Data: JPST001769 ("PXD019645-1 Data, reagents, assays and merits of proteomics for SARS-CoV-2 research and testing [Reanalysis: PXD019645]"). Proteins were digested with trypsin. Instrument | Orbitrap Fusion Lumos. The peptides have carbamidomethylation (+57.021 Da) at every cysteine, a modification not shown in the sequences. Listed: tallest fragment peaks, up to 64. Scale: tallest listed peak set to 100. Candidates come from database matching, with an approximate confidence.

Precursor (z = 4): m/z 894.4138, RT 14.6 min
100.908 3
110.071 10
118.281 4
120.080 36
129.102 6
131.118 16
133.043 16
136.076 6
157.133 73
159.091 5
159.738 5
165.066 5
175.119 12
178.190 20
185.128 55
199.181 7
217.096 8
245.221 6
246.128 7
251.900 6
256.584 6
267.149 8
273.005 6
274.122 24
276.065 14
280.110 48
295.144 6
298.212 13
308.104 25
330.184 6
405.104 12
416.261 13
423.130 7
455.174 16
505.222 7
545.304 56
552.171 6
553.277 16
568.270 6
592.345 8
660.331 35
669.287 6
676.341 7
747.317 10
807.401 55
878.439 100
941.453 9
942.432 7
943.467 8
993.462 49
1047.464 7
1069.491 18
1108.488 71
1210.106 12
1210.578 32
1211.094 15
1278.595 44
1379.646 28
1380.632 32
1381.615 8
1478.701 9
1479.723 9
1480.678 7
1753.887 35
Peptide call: ALLCFFCDEPALHEQHQVTGIDDAFDELQR
Confidence: 0.99
Modifications: only the fixed ones; Theoretical neutral mass: 3573.6293 Da; Mass error: -0.9 ppm; Matched intensity: 71%; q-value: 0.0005; Observed mass: 3573.626 Da; Stretches of unproven order: A1-L2, C4-L12, H13-Q17, G20-I21, L28-Q29
Peak annotations: 175.119 (y1), 416.261 (y3), 545.304 (y4), 660.331 (y5), 807.401 (y6), 878.439 (y7), 993.462 (y8), 1108.488 (y9), 1278.595 (y11), 1379.646 (y12), 1478.701 (y13), 1069.491 (y18^2), 185.128 (b2), 298.212 (b3), 157.133 (a2), 246.128 (int(LC-28)), 267.149 (int(FF-28)), 274.122 (int(LC)), 276.065 (int(CD)), 280.110 (int(CF-28)), 295.144 (int(FF)), 308.104 (int(CF)), 405.104 (int(CDE)), 423.130 (int(FCD)), 455.174 (int(CFF)), 676.341 (int(PALHEQ)), 110.071 (imm H), 120.080 (imm F), 133.043 (imm C(cam))